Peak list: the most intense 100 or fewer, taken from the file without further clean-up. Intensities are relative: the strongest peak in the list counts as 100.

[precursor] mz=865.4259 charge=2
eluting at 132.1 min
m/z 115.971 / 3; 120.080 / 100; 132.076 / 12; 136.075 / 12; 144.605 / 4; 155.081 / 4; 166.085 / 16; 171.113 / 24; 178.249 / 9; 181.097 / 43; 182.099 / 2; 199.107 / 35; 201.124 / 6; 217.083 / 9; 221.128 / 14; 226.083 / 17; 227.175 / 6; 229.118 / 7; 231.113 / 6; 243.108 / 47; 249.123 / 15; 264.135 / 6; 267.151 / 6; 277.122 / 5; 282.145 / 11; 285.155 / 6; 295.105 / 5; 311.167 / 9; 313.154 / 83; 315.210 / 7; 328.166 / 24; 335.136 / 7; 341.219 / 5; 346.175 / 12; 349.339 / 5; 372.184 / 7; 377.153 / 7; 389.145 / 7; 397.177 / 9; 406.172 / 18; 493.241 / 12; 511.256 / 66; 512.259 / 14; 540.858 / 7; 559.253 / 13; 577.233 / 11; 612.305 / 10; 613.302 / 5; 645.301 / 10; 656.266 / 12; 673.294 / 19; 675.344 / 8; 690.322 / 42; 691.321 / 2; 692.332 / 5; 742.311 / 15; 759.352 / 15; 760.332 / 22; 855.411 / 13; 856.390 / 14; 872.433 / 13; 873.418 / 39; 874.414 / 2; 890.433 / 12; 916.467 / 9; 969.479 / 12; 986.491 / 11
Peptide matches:
* NQYGNLSLLDTPTFF: 0.99
Modifications: none
Monoisotopic mass: 1728.8359 Da
Mass error: +0.8 ppm
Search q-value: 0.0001
Protein: Pyruvate carboxylase (pycA, A0A0H3JRU9)
Residues: 993-1007
Species: Staphylococcus aureus
Neutral mass: 1728.837 Da
Peptide ends: one end was not made by the enzyme
Order not fixed by the main ion series: N1-Q2, G4-N5, S7-L8, L9-D10, P12-T13
Peak identities: imm(F) at 120.080, imm(Y) at 136.075, y1+ at 166.085, int TP-CO at 171.113, int TP-H2O at 181.097, int TP-H2O 13C at 182.099, int TP at 199.107, int LS at 201.124, int DT at 217.083, int TF-CO at 221.128, b2-NH3+ at 226.083, int LL at 227.175, int LD at 229.118, int TF-H2O at 231.113, b2+ at 243.108, int TF at 249.123, int GNL at 285.155, y2+ at 313.154, int PTF-H2O at 328.166, int YGN at 335.136, int PTF at 346.175, b3-NH3+ at 389.145, b3+ at 406.172, y4-H2O+ at 493.241, y4+ at 511.256, y4+ 13C at 512.259, b5+ at 577.233, y5+ at 612.305, b6-NH3+ at 673.294, b6+ at 690.322, b6+ 13C at 691.321, b7-H2O+ at 759.352, b7-NH3+ at 760.332, b8-H2O+ at 872.433, b8-NH3+ at 873.418, b8-NH3+ 13C at 874.414, b8+ at 890.433, b9-NH3+ at 986.491

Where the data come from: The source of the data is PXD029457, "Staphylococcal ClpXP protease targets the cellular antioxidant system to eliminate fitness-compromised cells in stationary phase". The sample under study is from Staphylococcus aureus. Digestion: trypsin. The mass spectrometer was Orbitrap Fusion Lumos.